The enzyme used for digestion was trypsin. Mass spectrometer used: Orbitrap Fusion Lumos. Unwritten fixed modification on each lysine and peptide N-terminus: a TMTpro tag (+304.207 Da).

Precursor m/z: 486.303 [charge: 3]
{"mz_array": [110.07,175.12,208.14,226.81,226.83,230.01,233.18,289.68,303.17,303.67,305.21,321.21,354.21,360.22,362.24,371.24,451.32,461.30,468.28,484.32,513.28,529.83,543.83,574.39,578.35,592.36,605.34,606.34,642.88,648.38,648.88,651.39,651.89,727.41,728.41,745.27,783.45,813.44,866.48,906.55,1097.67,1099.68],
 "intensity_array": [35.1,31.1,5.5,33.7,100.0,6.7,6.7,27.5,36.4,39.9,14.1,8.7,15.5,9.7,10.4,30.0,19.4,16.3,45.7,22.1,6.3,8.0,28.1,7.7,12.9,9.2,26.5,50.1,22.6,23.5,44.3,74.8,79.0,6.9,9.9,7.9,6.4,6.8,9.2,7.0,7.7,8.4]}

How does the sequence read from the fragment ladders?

Neutral precursor mass: 1455.887 Da, from m/z 486.303 at charge 3+.

y ions read from the C-terminal end; the starting point is water plus a proton (19.018):
y1 175.12: +156.10 = R
y3 371.24: +196.12 = a gap that fits P + V (order open)
y4 484.32: +113.08 = L/I
y6 727.41: +243.09 = a gap that fits D + Q, or E + N, or G + W (order open)
Last y ion to whole peptide (MH+): 729.48 = a gap that this step does not resolve

The b ladder begins at 1.007 (a proton) and is read from the N-terminus:
b1 362.24: +361.23 = G with the terminal +304.21
b2 461.30: +99.06 = V
b3 574.39: +113.09 = L/I

Joining the ladders at b 574.39 and y 727.41: 156.10 = R

Result: GVLR[243.09]L[196.12]R, incomplete where a mass is shown. Any L could be I.

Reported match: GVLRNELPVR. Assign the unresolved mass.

243.09 Da is NE, whose residues add up to 243.086.
196.12 Da is PV, whose residues add up to 196.121.
Whole peptide: calculated 1455.885 Da, measured 1455.887.

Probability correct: 0.99
Marked peaks: y1 at 175.12, y3 at 371.24, b7²⁺ at 543.83, y4 at 484.32, b2 at 461.30, y3-NH3 at 354.21, whole tag at 305.21, b1 at 362.24, b8²⁺ at 592.36, y7-NH3 at 866.48, b3 at 574.39, y6 at 727.41